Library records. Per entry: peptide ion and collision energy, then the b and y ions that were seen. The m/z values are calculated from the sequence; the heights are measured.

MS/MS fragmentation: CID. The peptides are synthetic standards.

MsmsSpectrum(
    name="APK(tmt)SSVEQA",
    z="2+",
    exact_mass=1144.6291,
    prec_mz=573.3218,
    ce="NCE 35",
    peak_mz=[218.114, 347.156, 350.713, 400.247, 446.225, 464.769, 489.277, 526.355, 528.798, 533.257, 537.803, 613.387, 620.289, 700.419, 799.488, 928.530, 977.547],
    relInt=[10, 7, 4, 3, 10, 26, 1, 22, 100, 4, 16, 5, 7, 12, 54, 48, 2],
    label=["y2", "y3", "b5 2+", "b6 2+", "y4", "b7 2+", "y7 2+", "b3", "b8 2+", "y5", "y8 2+", "b4", "y6", "b5", "b6", "b7", "y7"]
)

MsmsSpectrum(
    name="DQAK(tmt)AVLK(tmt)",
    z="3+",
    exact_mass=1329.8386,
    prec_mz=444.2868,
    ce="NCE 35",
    peak_mz=[244.093, 245.184, 294.718, 315.130, 330.236, 336.698, 372.216, 376.276, 421.750, 478.292, 489.360, 508.865, 544.384, 588.428, 659.465, 672.388, 743.425],
    relInt=[5, 2, 2, 3, 4, 21, 29, 38, 100, 31, 98, 6, 10, 19, 9, 1, 1],
    label=["b2", "y2 2+", "y3 2+", "b3", "y4 2+", "b4 2+", "b5 2+", "y1", "b6 2+", "b7 2+", "y2", "y5 2+", "y6 2+", "y3", "y4", "b4", "b5"]
)

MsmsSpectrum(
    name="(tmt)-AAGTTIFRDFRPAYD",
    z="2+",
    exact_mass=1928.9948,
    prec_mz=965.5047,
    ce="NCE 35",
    peak_mz=[301.207, 429.266, 465.198, 530.314, 581.825, 621.299, 631.361, 655.359, 700.852, 733.409, 744.445, 751.375, 768.367, 779.886, 781.936, 815.405, 817.454, 883.394, 891.514, 898.986, 1047.615, 1162.642, 1309.710],
    relInt=[2, 1, 2, 1, 2, 1, 2, 1, 1, 14, 3, 4, 73, 1, 1, 2, 3, 5, 3, 27, 5, 100, 2],
    label=["b1", "b3", "y4", "b4", "b9 2+", "y5", "b5", "b10 2+", "y11 2+", "b11 2+", "b6", "y12 2+", "y6", "y13 2+", "b12 2+", "y14 2+", "b13 2+", "y7", "b7", "b14 2+", "b8", "b9", "b10"]
)

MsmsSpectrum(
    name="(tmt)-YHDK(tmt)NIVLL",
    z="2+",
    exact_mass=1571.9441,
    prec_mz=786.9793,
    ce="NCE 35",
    peak_mz=[393.234, 501.792, 530.292, 558.814, 615.356, 645.319, 664.890, 721.432, 928.639, 1043.666, 1180.725, 1229.704],
    relInt=[6, 5, 4, 38, 57, 42, 100, 78, 31, 5, 7, 1],
    label=["b1", "b4 2+", "b2", "b5 2+", "b6 2+", "b3", "b7 2+", "b8 2+", "y6", "y7", "y8", "b6"]
)

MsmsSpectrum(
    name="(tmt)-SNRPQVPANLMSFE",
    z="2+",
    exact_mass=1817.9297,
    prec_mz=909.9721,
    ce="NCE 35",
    peak_mz=[295.129, 317.202, 382.161, 431.245, 504.793, 513.201, 540.312, 587.346, 597.333, 626.285, 653.875, 684.399, 694.853, 719.395, 740.328, 751.875, 762.911, 811.365, 812.458, 836.446, 911.526, 1007.487, 1008.579, 1079.616, 1193.659, 1232.598, 1306.743, 1388.699, 1437.783, 1502.742, 1524.815],
    relInt=[3, 2, 1, 1, 2, 4, 4, 12, 68, 2, 96, 1, 2, 100, 8, 3, 94, 3, 18, 39, 4, 2, 3, 9, 11, 6, 11, 2, 8, 3, 4],
    label=["y2", "b1", "y3", "b2", "b7 2+", "y4", "b8 2+", "b3", "b9 2+", "y5", "b10 2+", "b4", "y12 2+", "b11 2+", "y6", "y13 2+", "b12 2+", "y7", "b5", "b13 2+", "b6", "y9", "b7", "b8", "b9", "y11", "b10", "y12", "b11", "y13", "b12"]
)

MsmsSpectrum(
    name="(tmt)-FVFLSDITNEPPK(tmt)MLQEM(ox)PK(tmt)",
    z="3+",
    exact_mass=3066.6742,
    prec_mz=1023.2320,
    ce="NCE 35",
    peak_mz=[376.276, 377.239, 473.328, 476.307, 623.375, 736.460, 823.492, 836.980, 901.501, 938.518, 958.523, 974.053, 990.549, 1009.047, 1039.573, 1051.603, 1065.589, 1096.115, 1123.102, 1152.650, 1160.145, 1166.618, 1223.160, 1224.666, 1266.693, 1296.694, 1298.184, 1346.710, 1395.736, 1672.953],
    relInt=[11, 11, 22, 17, 17, 17, 11, 100, 6, 44, 17, 11, 28, 6, 6, 17, 22, 17, 6, 11, 17, 17, 6, 28, 22, 17, 11, 11, 67, 6],
    label=["y1", "b1", "y2", "b2", "b3", "b4", "b5", "y10 2+", "y11 2+", "b6", "y12 2+", "b13 2+", "y6", "y13 2+", "b14 2+", "b7", "y14 2+", "b15 2+", "y15 2+", "b8", "b16 2+", "y16 2+", "y17 2+", "b17 2+", "b9", "y18 2+", "b18 2+", "b19 2+", "b10", "y10"]
)

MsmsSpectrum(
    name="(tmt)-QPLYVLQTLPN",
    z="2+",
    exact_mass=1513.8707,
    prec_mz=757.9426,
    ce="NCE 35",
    peak_mz=[230.114, 343.198, 358.229, 444.245, 568.366, 572.304, 685.388, 731.429, 830.497, 943.581, 1071.640, 1157.656, 1172.688, 1285.772],
    relInt=[25, 3, 1, 1, 1, 3, 4, 4, 6, 5, 4, 1, 4, 100],
    label=["y2", "y3", "b1", "y4", "b3", "y5", "y6", "b4", "b5", "b6", "b7", "y10", "b8", "b9"]
)

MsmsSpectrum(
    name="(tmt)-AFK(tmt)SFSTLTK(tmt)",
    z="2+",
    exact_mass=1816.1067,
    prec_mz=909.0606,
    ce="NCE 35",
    peak_mz=[301.207, 376.276, 448.276, 477.323, 506.797, 520.321, 563.837, 590.407, 614.361, 670.903, 685.426, 691.455, 721.426, 758.961, 778.487, 805.534, 892.566, 925.556, 1012.588, 1039.634, 1126.666, 1227.714, 1340.798, 1369.846, 1441.846, 1516.914],
    relInt=[12, 48, 16, 49, 2, 2, 4, 25, 10, 16, 16, 31, 11, 100, 46, 59, 21, 32, 84, 28, 28, 30, 49, 26, 48, 28],
    label=["b1", "y1", "b2", "y2", "y7 2+", "b5 2+", "b6 2+", "y3", "b7 2+", "b8 2+", "y8 2+", "y4", "b9 2+", "y9 2+", "y5", "b3", "b4", "y6", "y7", "b5", "b6", "b7", "b8", "y8", "b9", "y9"]
)

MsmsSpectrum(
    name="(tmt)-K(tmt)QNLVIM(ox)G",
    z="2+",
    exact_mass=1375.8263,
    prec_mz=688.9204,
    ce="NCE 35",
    peak_mz=[223.075, 336.159, 471.810, 521.345, 577.887, 587.428, 651.404, 662.354, 715.487, 790.413, 829.530, 942.614, 1041.682, 1154.766],
    relInt=[3, 7, 27, 100, 90, 4, 60, 1, 3, 1, 3, 7, 23, 9],
    label=["y2", "y3", "b4 2+", "b5 2+", "b6 2+", "b1", "b7 2+", "y6", "b2", "y7", "b3", "b4", "b5", "b6"]
)